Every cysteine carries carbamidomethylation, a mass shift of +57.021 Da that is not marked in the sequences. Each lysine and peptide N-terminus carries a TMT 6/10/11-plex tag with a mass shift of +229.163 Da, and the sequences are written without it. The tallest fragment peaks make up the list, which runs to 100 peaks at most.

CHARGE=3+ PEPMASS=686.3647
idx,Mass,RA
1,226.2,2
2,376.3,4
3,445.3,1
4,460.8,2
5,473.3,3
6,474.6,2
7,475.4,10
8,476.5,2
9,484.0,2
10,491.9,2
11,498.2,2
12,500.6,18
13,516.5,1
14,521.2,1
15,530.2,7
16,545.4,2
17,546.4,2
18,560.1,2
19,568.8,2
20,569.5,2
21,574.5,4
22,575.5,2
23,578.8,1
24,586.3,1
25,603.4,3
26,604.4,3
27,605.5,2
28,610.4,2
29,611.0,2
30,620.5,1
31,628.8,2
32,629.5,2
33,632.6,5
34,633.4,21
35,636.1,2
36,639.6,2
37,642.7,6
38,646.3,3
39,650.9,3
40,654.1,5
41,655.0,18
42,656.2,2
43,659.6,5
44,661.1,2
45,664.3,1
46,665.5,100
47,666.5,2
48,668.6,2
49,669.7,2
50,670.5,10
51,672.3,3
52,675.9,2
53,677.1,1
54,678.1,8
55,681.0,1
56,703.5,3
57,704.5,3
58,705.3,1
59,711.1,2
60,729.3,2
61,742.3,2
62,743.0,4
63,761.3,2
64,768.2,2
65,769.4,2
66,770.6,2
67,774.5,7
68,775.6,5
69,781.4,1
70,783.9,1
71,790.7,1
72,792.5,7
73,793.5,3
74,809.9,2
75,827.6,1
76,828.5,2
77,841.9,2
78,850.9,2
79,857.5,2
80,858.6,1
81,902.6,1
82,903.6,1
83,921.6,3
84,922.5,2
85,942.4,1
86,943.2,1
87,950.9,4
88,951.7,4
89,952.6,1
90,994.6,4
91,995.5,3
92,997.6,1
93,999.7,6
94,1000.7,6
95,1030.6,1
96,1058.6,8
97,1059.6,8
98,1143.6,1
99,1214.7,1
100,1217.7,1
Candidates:
- QDM[Oxidation]ATEHPQAEVVK (confidence 99%)
Modifications: oxidation on M3 | Theoretical neutral mass: 2056.0665 Da | Explained intensity: 27% | Backbone bonds with an ion: 9 of 13
Fragment annotation:
633.4  y9++ or b9-H2O++
500.6  y7++
475.4  y2
1058.6  b7
678.1  b10++
792.5  b5
774.5  y5
999.7  y7
376.3  y1
574.5  y3
603.4  b3-NH3
703.5  y4
473.3  b2
921.6  b6
793.5  b5 isotope
742.3  b11++
476.5  y2 isotope
922.5  b6 isotope
575.5  y3 isotope

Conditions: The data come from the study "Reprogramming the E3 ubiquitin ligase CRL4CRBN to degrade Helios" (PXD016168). This one is from Homo sapiens. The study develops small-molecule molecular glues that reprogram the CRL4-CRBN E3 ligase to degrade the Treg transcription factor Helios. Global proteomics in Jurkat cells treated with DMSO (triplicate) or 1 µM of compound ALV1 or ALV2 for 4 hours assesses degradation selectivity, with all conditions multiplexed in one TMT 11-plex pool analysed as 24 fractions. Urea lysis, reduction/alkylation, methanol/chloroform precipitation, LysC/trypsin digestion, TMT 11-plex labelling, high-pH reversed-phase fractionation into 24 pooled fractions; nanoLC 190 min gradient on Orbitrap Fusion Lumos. Experimental condition: run type: fraction series; strain: Jurkat; material: cells; health: T-cell acute lymphoblastic leukemia cell line; time: 4 hours; tmt channels: vehicle (DMSO) x3, ALV1 1 µM, ALV2 1 µM; fraction: 20. Cleavage enzyme: trypsin. Instrument used: Orbitrap Fusion Lumos. Fragmentation used: CID. Low-resolution MS/MS; allow 0.5 m/z on fragment masses.